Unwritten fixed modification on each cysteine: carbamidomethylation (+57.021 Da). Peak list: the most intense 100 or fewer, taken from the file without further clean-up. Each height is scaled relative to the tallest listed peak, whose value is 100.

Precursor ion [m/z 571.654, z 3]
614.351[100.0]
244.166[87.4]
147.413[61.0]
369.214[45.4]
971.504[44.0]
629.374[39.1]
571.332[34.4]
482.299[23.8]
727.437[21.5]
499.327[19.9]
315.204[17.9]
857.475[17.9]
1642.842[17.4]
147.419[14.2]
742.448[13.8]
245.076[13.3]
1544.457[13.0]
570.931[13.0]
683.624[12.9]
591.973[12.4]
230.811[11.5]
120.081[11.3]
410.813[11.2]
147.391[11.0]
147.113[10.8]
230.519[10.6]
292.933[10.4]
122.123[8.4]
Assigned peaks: 147.113: y1 +K, 244.166: y2 +P, 315.204: y3 +A, 499.327: y5 +AI, 614.351: y6 +D, 727.437: y7 +L, 971.504: y9 +DE, 369.214: b4, 482.299: b5 +I, 629.374: b6 +F, 742.448: b7 +I, 857.475: b8 +D, 245.076: internal-DE, 120.081: immonium F
Candidate: SPAIIFIDELDAIAPK
ID confidence: confident
Theoretical neutral mass: 1711.9396 Da
Backbone bonds with an ion: 11 of 15
Precursor neutral mass: 1711.940 Da
Order not shown by the fragments: S1-I4, A12-I13

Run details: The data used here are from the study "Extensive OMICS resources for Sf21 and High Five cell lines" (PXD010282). The study's record names Spodoptera frugiperda and Trichoplusia ni. Experimental condition: strain: High Five; material: cells; extract: tryptic peptides, high pH reversed-phase prefractionated; method: MaxQuant Andromeda peak list, HCD FTMS. The peptides result from digestion with trypsin. Charge deconvolution was applied to those fragments whose charge was readable.